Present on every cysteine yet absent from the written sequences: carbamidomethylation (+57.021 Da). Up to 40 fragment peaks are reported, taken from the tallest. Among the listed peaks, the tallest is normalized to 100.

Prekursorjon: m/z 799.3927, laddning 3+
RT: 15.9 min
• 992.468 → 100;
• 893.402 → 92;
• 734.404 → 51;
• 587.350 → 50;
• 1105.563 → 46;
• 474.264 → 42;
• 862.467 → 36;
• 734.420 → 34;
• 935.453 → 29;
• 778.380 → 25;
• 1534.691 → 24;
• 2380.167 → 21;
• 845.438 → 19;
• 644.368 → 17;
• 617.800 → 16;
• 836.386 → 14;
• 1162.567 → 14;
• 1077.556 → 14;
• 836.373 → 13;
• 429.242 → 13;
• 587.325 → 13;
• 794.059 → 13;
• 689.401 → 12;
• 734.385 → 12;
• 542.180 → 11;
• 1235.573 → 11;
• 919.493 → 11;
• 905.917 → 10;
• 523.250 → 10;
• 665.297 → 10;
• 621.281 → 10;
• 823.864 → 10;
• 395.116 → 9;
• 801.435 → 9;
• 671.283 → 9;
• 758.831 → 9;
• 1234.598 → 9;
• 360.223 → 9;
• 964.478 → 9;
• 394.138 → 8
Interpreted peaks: none made
ID: no reliable match

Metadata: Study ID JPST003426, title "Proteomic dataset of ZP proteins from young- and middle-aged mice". The sample was obtained from Mus musculus. Conditions of this sample: material: zona pellucida from MII oocytes. The protease here was trypsin.